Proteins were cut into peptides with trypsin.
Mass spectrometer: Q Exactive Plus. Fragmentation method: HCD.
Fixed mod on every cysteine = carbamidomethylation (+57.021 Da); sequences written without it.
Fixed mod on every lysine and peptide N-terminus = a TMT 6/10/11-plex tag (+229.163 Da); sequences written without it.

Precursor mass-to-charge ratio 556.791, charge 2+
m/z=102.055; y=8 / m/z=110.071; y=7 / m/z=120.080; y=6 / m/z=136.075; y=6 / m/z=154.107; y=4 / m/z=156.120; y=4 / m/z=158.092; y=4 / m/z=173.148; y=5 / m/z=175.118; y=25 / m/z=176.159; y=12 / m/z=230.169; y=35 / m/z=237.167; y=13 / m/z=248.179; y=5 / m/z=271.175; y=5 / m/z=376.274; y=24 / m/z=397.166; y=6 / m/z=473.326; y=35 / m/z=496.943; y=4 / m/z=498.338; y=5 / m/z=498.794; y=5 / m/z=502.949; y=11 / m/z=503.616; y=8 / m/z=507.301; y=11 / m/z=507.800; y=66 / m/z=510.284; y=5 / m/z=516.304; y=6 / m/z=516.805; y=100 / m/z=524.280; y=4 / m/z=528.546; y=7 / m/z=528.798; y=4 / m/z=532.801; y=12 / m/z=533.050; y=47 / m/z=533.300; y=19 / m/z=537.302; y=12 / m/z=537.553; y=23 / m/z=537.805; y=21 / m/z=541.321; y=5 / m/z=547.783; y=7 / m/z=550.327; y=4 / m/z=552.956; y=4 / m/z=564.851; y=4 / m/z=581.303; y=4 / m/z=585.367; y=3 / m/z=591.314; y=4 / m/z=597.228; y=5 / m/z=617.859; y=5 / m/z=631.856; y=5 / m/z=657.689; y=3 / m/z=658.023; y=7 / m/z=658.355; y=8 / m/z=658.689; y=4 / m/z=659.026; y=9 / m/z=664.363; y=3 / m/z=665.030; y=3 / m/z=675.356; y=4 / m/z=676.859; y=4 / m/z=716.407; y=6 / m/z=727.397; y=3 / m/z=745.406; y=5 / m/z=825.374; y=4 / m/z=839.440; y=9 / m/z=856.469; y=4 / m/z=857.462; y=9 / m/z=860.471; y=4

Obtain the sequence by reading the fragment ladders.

The precursor is at m/z 556.791, its charge is 2+, and its neutral mass is 1111.567 Da.

The y-ion series, read from the C-terminus, with a start of 19.018 (water plus a proton):
y1 175.118: +156.100 = R
y? 498.338: +323.220 = residues not identified by this step
y? 585.367: +87.029 = S
y? 716.407: +131.040 = M
Intact peptide (MH+) less the final y ion: 396.17 = S(+79.97) with the terminal +229.16

b ions, from the N-terminus, starting at a proton (1.007):
b1 397.166: +396.159 = S(+79.97) with the terminal +229.16
b? 825.374: +428.208 = residues not identified by this step
(MH+ - H2O) less the final b ion: 269.19 = possibly L/I + R

Across the two ladders, b 825.374 to the complement of y 498.338: 210.13 = possibly L/I + P
Across the two ladders, b 825.374 to the complement of y 175.118: 113.09 = L/I

Combined: S[Phospho]MS<gap 210.13>LR. These steps give only the mass of each gap. L is written for L/I.

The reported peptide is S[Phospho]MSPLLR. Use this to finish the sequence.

210.13 = PL (calculated 210.137)
Its calculated mass is 1111.566 Da, and the precursor gives 1111.567.

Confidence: 0.99
Identified fragments: y1-NH3 at 158.092; y1 at 175.118; cleaved tag at 230.169; y2-NH3 at 271.175; b1 at 397.166; y4 at 498.338; precursor-H3PO4++ at 507.800; precursor-H2O++ at 547.783; y5 at 585.367; b3-H2O at 597.228; y6 at 716.407; b5-H3PO4 at 727.397; b5 at 825.374